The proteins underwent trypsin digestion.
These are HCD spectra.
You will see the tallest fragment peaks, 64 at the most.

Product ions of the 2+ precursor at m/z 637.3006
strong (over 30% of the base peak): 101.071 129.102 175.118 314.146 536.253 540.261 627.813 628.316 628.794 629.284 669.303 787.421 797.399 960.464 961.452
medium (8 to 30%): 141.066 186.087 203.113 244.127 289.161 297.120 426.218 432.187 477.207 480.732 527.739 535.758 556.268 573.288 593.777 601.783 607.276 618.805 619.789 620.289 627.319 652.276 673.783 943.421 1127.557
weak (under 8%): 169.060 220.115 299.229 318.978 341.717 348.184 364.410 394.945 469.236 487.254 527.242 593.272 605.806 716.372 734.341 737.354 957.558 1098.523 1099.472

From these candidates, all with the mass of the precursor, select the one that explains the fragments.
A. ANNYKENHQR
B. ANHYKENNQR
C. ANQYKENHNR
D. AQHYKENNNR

Best fit: C
A count of matched b and y ions gives 4 for A, 4 for B, 13 for C and 6 for D.

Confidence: 0.99
What each peak is:
ion	m/z
y1	175.118
y2	289.161
y3	426.218
y4	540.261
y5	669.303
y6	797.399
y7	960.464
y7^2+	480.732
y9^2+	601.783
b2	186.087
b3	314.146
b4	477.207
b6	734.341
y5-NH3	652.276
y8-H2O^2+	535.758
y8-NH3^2+	536.253
y9-NH3^2+	593.272
b2-NH3	169.060
b3-NH3	297.120
parent-NH3^2+	628.794
imm Q	101.071